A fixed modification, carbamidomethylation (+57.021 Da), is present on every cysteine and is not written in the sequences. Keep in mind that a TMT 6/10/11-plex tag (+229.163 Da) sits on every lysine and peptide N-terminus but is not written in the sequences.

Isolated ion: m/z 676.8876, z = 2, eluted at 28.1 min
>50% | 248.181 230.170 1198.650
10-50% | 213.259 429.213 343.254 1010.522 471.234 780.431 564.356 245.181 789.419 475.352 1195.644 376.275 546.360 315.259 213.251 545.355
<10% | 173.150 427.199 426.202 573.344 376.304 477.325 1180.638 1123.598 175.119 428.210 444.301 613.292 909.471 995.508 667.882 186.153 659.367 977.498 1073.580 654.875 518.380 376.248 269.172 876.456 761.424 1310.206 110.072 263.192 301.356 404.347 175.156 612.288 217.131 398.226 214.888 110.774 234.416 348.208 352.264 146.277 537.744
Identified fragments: 376.275 [y1 +K] | 477.325 [y2 +T] | 564.356 [y3 +S] | 780.431 [y5 +SE] | 909.471 [y6 +E] | 1010.522 [y7 +T] | 343.254 [b1 +L] | 444.301 [b2 +T] | 573.344 [b3 +E] | 789.419 [b5 +SE] | 876.456 [b6 +S] | 977.498 [b7 +T] | 315.259 [a1] | 545.355 [a3] | 761.424 [a5] | 667.882 [parent-18^2] | 230.170 [cleaved tag]
Proposed peptide: LTESESTK
Conf.: 99%
Also possible: none found
Chemical formula: C52[13C]8H103N11[15N]2O21
Calculated monoisotopic mass: 1351.7601 Da
Precursor mass error: +0.4 ppm
Explained intensity: 35%
Bonds covered: 6 of 7
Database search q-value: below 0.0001

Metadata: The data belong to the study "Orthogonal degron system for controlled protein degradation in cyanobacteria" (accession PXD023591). Derived from Synechococcus elongatus PCC 7942 = FACHB-805. Experimental condition: strain: PCC 7942; method: TMT labelling, nanoLC-MS/MS Q Exactive HF-X, HCD DDA; mixed conditions: uninduced, 2 h induced, 4 h induced degron system (3 replicates each). Proteins were digested with trypsin.